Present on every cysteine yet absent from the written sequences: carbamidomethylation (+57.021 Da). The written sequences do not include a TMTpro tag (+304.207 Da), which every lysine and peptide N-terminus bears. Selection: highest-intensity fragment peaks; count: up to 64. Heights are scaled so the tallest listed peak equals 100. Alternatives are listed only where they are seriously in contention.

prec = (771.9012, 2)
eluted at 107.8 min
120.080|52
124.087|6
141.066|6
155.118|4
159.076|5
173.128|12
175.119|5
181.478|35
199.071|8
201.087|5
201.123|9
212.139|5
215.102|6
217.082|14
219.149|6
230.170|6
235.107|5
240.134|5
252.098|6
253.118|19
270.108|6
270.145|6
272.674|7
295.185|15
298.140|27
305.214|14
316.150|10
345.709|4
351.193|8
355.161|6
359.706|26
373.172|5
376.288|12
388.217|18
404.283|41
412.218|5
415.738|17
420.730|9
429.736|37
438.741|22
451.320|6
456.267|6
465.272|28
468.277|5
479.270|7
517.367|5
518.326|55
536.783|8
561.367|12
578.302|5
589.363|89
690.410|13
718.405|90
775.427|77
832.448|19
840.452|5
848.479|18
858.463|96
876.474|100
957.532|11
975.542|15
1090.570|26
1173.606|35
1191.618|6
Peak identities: 876.474 = b6, 858.463 = b6-18, 718.405 = b4, 589.363 = b3, 775.427 = b5, 518.326 = b2, 120.080 = imm F, 404.283 = b1, 1173.606 = b9-18, 298.140 = internal TVD-18, 1090.570 = b8, 253.118 = y2, 848.479 = a6, 975.542 = b7, 217.082 = internal DT, 305.214 = whole tag, 690.410 = a4, 561.367 = a3, 173.128 = internal TV-28, 376.288 = a1, 957.532 = b7-18, 316.150 = internal TVD, 201.123 = internal TV, 199.071 = internal DT-18, 141.066 = internal GT-18, 1191.618 = b9, 215.102 = internal VD, 159.076 = internal GT, 201.087 = internal AE, 235.107 = y2-18, 373.172 = internal GTVD
Leading candidate: VNAEGTVDTVFS [99%]
Monoisotopic mass: 1541.7898 Da | Error: -1.3 ppm | Share of listed intensity explained: 71% | Neutral mass: 1541.788 Da | Peptide ends: one end was not made by the enzyme | Order not shown by the fragments: F11-S12

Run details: Species in the dataset: Homo sapiens and Mus musculus. The sample: run type: fraction series; material: hippocampus; tmt channels: wild type and Crbn knockout mice (4 each); fraction: 4. Proteolytic enzyme: trypsin. The measurements used Orbitrap Eclipse as the mass spectrometer and HCD for fragmentation.